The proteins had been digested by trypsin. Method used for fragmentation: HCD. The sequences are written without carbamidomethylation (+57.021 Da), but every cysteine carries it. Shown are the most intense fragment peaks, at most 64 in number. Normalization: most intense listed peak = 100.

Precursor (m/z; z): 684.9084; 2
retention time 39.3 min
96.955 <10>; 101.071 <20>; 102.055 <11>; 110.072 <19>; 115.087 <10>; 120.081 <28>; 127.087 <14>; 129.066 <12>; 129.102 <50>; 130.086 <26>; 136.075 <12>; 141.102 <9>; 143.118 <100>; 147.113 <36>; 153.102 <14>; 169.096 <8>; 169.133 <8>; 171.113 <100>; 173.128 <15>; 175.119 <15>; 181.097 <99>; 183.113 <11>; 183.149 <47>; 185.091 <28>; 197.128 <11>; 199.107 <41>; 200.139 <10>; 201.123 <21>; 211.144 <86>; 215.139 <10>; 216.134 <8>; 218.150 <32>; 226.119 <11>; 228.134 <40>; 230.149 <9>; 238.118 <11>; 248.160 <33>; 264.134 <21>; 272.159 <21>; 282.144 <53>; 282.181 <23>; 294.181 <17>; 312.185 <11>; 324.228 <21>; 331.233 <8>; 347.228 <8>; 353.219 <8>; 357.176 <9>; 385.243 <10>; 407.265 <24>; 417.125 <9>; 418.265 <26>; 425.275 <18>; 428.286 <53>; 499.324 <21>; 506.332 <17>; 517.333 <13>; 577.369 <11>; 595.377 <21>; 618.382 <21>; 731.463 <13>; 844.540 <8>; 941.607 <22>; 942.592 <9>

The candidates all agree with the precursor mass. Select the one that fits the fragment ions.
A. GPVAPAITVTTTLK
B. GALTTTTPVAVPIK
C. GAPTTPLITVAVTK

GAPTTPLITVAVTK, listed as C.

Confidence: 0.99
What each peak is:
| m/z | ion |
|---|---|
| 129.102 | y1-H2O |
| 147.113 | y1 |
| 248.160 | y2 |
| 130.086 | y1-NH3 |
| 418.265 | y4 |
| 941.607 | y9 |
| 499.324 | y5-H2O |
| 618.382 | y6 |
| 101.071 | a2 |
| 517.333 | y5 |
| 731.463 | y7 |
| 129.066 | b2 |
| 226.119 | b3 |
| 230.149 | y2-H2O |
| 844.540 | y8 |
| 347.228 | y3 |